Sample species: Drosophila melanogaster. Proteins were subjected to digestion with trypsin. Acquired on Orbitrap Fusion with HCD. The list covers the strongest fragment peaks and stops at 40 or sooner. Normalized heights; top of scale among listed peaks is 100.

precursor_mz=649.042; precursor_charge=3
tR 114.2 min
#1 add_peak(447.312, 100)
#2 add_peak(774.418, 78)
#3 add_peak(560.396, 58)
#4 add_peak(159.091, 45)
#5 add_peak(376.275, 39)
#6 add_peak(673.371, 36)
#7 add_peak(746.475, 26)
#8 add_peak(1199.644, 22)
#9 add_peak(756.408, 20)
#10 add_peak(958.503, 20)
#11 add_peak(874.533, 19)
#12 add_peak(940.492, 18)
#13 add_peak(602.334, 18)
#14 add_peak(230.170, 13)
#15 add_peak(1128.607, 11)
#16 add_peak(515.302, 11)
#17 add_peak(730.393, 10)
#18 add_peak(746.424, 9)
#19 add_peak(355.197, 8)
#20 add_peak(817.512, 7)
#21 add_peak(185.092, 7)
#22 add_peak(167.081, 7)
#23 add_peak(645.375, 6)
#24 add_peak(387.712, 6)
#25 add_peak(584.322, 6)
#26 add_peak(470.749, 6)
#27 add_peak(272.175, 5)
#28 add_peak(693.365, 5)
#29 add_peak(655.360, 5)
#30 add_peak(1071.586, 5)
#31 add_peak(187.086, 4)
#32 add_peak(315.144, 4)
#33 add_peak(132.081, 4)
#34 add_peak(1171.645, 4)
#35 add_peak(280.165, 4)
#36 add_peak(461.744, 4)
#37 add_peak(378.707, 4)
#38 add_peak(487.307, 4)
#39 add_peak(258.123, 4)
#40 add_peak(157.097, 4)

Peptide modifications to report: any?
The answer is yes: a TMT 6/10/11-plex tag on the N-terminus and a TMT 6/10/11-plex tag on K15.

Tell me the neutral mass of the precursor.
(m/z − 1.00728) × 3 = 1944.104 Da.

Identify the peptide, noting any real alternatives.
(+229.16)-DGLSATPSIGAWLAK(+229.16)
Reliability: confident, 99%
Other candidates: none found

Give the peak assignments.
internal PS-CO (157.097); imm. W (159.091); internal PS-H2O (167.081); internal PS (185.092); cleaved tag (230.170); internal AW (258.123); internal GAW (315.144); internal PSIG (355.197); y1 (376.275); y2 (447.312); a3 (487.307); b3 (515.302); y3 (560.396); b4-H2O (584.322); b4 (602.334); a5 (645.375); b5-H2O (655.360); b5 (673.371); a6 (746.424); y4 (746.475); b6-H2O (756.408); b6 (774.418); y5 (817.512); y6 (874.533); b8-H2O (940.492); b8 (958.503); b9 (1071.586); b10 (1128.607); a11 (1171.645); b11 (1199.644)

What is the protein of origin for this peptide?
Xaa-Pro aminopeptidase ApepP (ApepP, Q9VJG0), residues 95 to 109.